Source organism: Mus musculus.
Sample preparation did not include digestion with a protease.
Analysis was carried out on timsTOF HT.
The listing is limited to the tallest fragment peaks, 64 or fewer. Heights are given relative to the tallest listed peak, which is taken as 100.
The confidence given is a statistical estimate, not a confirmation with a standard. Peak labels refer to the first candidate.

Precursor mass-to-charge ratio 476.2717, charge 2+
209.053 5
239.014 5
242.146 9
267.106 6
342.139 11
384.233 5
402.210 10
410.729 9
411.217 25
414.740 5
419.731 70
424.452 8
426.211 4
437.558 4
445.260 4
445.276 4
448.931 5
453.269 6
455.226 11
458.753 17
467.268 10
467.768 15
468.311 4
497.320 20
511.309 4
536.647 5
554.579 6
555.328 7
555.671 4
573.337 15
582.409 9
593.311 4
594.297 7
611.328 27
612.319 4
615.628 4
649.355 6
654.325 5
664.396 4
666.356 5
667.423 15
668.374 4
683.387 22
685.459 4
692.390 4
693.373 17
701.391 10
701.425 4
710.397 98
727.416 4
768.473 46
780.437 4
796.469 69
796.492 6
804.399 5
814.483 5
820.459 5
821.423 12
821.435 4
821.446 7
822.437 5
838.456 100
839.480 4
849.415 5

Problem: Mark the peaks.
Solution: 838.456 y(7); 710.397 y(6); 419.731 y(7)++; 796.469 b(7); 768.473 a(7); 611.328 y(5); 411.217 y(7)-NH3++; 497.320 b(4); 693.373 y(6)-NH3; 667.423 b(6); 821.423 y(7)-NH3; 455.226 y(4); 342.139 y(3); 467.268 prec-H2O++; 410.729 y(7)-H2O++; 242.146 b(2); 594.297 y(5)-NH3; 267.106 y(2)-H2O; 384.233 internal-QVR; 692.390 y(6)-H2O; 593.311 y(5)-H2O

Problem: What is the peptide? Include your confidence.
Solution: IQVRLGEH (probable); alternatively LQVRLGEH (unlikely)
The sequence fits with Ile and with Leu.